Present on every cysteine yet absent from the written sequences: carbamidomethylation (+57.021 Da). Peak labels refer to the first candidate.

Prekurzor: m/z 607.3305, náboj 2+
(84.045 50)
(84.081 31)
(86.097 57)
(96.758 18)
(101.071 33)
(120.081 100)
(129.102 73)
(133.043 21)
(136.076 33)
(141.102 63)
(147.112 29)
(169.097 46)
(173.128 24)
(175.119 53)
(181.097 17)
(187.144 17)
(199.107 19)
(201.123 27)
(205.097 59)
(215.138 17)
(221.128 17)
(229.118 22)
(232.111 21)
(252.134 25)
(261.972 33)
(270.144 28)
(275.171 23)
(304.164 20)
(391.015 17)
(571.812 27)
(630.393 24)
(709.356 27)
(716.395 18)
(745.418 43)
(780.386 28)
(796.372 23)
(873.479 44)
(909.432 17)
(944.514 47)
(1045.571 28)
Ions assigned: y1+ +R 175.119; y5+ 630.393; y6+ +D 745.418; y7+ +Q 873.479; y8+ +A 944.514; y9+ +T 1045.571; y10++ +P 571.812; b2+ +AP 169.097; b3+ +T 270.144; b3-H2O+ 252.134; b9-NH3+ 909.432; a2+ 141.102; immonium Q-NH3 84.045; immonium L/I 86.097; immonium Q 101.071
Proposed sequence: APTAQDLQTIR (prob. 0.99)
Modifications: none
Molecular formula: C51H88N16O18
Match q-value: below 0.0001
Source protein: Globin domain-containing protein (TRIADDRAFT_59832, B3S6K0)
Location: 2-12
Precursor neutral mass: 1212.646 Da

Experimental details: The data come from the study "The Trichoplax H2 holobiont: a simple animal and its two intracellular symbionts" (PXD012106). The sample was sourced from Trichoplax sp. H2. Recorded for this sample: material: whole animals. The sample was digested using trypsin. MS/MS on Q Exactive, fragmentation by HCD.